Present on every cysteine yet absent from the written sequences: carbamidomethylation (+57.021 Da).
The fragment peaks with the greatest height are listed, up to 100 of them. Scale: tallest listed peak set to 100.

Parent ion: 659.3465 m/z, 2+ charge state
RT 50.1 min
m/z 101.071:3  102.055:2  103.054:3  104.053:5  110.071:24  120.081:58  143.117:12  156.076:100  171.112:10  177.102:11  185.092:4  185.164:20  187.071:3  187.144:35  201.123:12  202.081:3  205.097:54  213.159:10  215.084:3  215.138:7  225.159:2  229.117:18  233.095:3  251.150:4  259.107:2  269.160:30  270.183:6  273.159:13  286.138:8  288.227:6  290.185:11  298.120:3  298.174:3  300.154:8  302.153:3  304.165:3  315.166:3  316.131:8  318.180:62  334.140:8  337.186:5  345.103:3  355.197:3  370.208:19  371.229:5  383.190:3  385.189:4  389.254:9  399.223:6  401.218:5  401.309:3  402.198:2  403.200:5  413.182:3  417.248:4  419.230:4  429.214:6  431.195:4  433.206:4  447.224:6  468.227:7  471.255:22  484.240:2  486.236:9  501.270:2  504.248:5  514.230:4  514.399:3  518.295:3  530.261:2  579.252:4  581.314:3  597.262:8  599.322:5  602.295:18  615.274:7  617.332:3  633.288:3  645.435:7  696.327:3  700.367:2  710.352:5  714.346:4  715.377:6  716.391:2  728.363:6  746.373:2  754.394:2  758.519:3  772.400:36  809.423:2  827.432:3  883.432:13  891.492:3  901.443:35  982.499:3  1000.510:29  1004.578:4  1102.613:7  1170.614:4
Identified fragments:
| m/z | ion |
|---|---|
| 156.076 | y1+ +H |
| 269.160 | y2+ +I |
| 370.208 | y3+ +T |
| 471.255 | y4+ +T |
| 602.295 | y5+ +M |
| 715.377 | y6+ +L |
| 772.400 | y7+ +G |
| 901.443 | y8+ +E |
| 1000.510 | y9+ +V |
| 1170.614 | y11+ +GI |
| 205.097 | b2+ +FG |
| 318.180 | b3+ +I |
| 417.248 | b4+ +V |
| 716.391 | b7+ +EGL |
| 251.150 | y2-H2O+ |
| 754.394 | y7-H2O+ |
| 883.432 | y8-H2O+ |
| 982.499 | y9-H2O+ |
| 177.102 | a2+ |
| 290.185 | a3+ |
| 389.254 | a4+ |
| 143.117 | int. GI-CO |
| 171.112 | int. GI |
| 185.164 | int. IV-CO |
| 187.071 | int. EG |
| 187.144 | int. TI-CO |
| 201.123 | int. VE-CO |
| 213.159 | int. IV |
| 215.084 | int. MT-H2O |
| 215.138 | int. TI |
| 229.117 | int. VE |
| 233.095 | int. MT |
| 270.183 | int. GIV |
| 286.138 | int. VEG |
| 300.154 | int. EGL |
| 302.153 | int. GLM |
| 316.131 | int. MTT-H2O |
| 334.140 | int. MTT |
| 399.223 | int. GIVE |
| 403.200 | int. GLMT |
| 431.195 | int. EGLM |
| 447.224 | int. LMTT |
| 102.055 | imm. E |
| 104.053 | imm. M |
| 110.071 | imm. H |
| 120.081 | imm. F |
Top candidate: FGIVEGLMTTIH (99%)
Modified residues: none; Precursor mass error: -1.1 ppm; Share of listed intensity explained: 77%; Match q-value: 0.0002; Peptide ends: one end was not made by the enzyme; Residues the ladder does not order: none

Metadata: Proteins were proteolysed with trypsin. The mass spectrometer used was Q Exactive HF, with HCD as the fragmentation method.